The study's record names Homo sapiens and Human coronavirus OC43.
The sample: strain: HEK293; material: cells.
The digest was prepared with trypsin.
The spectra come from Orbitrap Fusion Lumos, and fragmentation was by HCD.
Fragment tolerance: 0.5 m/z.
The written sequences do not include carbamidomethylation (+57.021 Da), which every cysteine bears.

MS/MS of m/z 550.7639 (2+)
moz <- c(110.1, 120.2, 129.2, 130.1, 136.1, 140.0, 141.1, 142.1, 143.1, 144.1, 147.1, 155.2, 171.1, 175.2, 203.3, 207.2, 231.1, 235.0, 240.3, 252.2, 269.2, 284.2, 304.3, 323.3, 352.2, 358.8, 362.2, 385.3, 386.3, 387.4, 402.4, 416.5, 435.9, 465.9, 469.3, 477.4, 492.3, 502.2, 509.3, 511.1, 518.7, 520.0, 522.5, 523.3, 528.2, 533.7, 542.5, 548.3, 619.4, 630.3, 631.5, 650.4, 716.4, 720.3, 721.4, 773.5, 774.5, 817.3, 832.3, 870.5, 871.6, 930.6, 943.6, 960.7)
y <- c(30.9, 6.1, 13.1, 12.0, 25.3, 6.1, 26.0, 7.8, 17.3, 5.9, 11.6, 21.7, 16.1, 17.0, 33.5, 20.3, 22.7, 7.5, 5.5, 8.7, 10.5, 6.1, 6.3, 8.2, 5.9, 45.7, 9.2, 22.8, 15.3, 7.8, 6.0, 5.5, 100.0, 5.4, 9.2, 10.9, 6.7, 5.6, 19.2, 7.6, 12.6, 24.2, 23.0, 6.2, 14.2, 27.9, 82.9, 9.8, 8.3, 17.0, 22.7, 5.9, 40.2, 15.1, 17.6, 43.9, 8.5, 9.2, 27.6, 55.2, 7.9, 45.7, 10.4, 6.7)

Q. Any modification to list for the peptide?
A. None to report.

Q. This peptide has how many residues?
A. Residue count: 11.

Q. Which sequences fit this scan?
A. TEPGPAADSQK
Conf.: 0.99
Lower-ranked matches: none found

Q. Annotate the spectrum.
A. 129.2: y1-18, 147.1: y1, 203.3: a2, 231.1: b2, 358.8: y7^2, 362.2: y3, 385.3: b4, 435.9: y9^2, 477.4: y4, 548.3: y5, 619.4: y6, 716.4: y7, 721.4: b8-18, 773.5: y8, 774.5: y8 isotope, 870.5: y9, 871.6: y9 isotope

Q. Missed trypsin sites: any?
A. Zero.

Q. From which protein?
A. RBPJ-interacting and tubulin-associated protein 1 (RITA1, Q96K30, Homo sapiens), residues 172 to 182.

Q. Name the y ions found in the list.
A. y1, y3, y4, y5, y6, y7, y8 and y9.

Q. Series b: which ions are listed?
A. b2 and b4.